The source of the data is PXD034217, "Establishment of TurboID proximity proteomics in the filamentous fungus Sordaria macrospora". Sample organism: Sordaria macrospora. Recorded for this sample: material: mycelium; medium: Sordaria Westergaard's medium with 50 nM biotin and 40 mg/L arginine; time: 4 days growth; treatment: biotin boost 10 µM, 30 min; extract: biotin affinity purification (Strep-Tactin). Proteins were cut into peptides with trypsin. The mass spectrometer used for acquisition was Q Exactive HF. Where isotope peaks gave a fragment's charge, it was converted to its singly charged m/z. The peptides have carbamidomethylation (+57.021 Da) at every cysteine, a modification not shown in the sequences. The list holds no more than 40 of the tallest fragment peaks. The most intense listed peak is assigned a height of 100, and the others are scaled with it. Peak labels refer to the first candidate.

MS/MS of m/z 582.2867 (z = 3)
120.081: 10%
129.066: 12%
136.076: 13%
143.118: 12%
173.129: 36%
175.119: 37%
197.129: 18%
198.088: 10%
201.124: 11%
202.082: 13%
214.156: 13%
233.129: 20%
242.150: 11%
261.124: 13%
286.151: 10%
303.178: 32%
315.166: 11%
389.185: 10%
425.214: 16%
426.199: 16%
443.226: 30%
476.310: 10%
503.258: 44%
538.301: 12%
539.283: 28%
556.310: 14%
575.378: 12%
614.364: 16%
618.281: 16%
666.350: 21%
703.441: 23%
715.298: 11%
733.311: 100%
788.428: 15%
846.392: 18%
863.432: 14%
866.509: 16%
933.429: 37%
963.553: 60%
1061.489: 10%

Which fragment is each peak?
mz,ion
733.311,y6
503.258,y4
933.429,y8
175.119,y1
173.129,internal IS-28
303.178,y2
443.226,b4
539.283,b5-17
846.392,y7
426.199,b4-17
425.214,b4-18
618.281,y5
556.310,b5
202.082,internal SN
214.156,a2
538.301,b5-18
201.124,internal IS
715.298,y6-18
315.166,internal ISN
242.150,b2
286.151,y2-17
1061.489,y9

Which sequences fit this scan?
QISNLQQSIS(fo)DAEQR (strong)

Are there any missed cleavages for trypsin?
No missed cleavages.